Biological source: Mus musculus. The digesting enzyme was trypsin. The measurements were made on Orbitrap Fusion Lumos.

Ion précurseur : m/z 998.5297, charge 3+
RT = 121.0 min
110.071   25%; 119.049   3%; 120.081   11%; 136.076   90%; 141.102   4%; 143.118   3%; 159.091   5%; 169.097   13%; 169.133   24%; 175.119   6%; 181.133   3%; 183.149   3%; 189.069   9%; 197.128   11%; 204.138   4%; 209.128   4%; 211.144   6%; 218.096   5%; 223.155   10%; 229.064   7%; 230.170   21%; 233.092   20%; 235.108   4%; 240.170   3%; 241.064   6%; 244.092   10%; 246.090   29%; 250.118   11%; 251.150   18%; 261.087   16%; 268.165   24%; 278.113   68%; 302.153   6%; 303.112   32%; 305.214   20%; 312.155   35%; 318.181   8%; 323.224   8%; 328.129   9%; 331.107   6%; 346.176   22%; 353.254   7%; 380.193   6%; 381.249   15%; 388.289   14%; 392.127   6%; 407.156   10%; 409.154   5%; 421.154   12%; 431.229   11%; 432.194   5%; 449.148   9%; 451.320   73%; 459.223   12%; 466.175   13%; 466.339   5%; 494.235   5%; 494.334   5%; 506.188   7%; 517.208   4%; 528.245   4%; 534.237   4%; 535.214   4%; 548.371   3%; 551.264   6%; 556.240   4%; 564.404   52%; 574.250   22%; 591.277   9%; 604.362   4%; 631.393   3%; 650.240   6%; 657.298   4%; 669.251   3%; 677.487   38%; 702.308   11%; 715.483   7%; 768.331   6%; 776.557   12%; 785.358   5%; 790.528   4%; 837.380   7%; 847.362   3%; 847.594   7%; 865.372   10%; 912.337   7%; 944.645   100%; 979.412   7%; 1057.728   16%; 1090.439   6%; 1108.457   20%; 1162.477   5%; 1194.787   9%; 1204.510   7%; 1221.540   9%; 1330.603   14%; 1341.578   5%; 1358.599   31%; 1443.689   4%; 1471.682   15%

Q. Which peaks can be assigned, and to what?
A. 110.071 -> immonium H, 120.081 -> immonium F, 136.076 -> immonium Y, 141.102 -> int. PA-CO, 169.097 -> int. PA, 169.133 -> int. PV-CO, 183.149 -> int. LP-CO, 189.069 -> int. MG, 197.128 -> int. PV, 211.144 -> int. LP, 218.096 -> int. NM-CO, 223.155 -> int. LH-CO, 244.092 -> int. DQ, 246.090 -> int. NM, 250.118 -> a2, 251.150 -> int. LH, 261.087 -> b2-NH3, 268.165 -> int. GLP, 278.113 -> b2, 302.153 -> int. MGL, 303.112 -> int. NMG, 305.214 -> cleaved tag, 312.155 -> int. PVD, 380.193 -> int. ELH, 381.249 -> int. LPAV, 392.127 -> b3-NH3, 407.156 -> int. DQY, 409.154 -> b3, 449.148 -> b4-NH3, 451.320 -> y1, 459.223 -> int. PVDF, 466.175 -> b4, 494.235 -> int. NELH, 494.334 -> int. PAVIL, 506.188 -> int. DFDQ, 535.214 -> int. QYNE, 564.404 -> y2, 574.250 -> int. PVDFD, 677.487 -> y3, 702.308 -> int. PVDFDQ, 776.557 -> y4, 847.594 -> y5, 944.645 -> y6, 1057.728 -> y7, 1194.787 -> y8

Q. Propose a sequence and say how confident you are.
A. YNMGLPVDFDQYNELHLPAVILK[TMTpro]
Conf.: 99%
Not ruled out: nothing close

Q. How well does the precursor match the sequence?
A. Calculation gives m/z 998.5304, hence an error of -0.7 ppm.

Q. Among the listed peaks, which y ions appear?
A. y1, y2, y3, y4, y5, y6, y7 and y8.

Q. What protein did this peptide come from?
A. Rho GTPase-activating protein 1 (Arhgap1, Q5FWK3), residues 297 to 319.